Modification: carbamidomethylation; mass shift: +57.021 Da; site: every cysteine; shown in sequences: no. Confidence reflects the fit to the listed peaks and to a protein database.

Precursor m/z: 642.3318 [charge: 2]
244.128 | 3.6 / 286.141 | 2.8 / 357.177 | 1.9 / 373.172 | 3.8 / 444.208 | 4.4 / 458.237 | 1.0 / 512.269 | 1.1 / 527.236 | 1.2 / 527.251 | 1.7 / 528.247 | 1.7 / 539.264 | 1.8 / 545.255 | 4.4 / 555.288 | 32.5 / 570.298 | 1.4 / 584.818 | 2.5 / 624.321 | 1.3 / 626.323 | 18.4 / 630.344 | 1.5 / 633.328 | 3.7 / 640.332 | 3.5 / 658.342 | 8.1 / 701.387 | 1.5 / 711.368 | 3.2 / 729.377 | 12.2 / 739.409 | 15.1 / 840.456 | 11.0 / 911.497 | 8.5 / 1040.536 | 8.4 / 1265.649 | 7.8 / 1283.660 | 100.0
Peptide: DKEATLAPPGER 0.99
Mods: none; Elemental formula: C54H90N16O20; Mass error: -2.1 ppm; Cleavages seen: 8 of 11; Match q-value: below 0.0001; Protein: Outer membrane protein assembly factor BamD (bamD, Q9A6U9); Taxon: Caulobacter vibrioides; Measured neutral mass: 1282.649 Da; Order not shown by the fragments: P9-R12
Interpreted peaks:
244.128: b2
373.172: b3
444.208: b4
458.237: y4
527.251: b5-H2O
545.255: b5
555.288: y5
584.818: y11²⁺
626.323: y6
630.344: a6
633.328: prec-H2O²⁺
640.332: b6-H2O
658.342: b6
701.387: a7
711.368: b7-H2O
729.377: b7
739.409: y7
840.456: y8
911.497: y9
1040.536: y10
1283.660: prec

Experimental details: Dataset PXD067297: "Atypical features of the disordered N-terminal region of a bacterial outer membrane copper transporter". Species of origin: Caulobacter vibrioides NA1000. Conditions of this sample: strain: NA1000; medium: PYE. Enzyme: trypsin. Spectra from timsTOF Pro.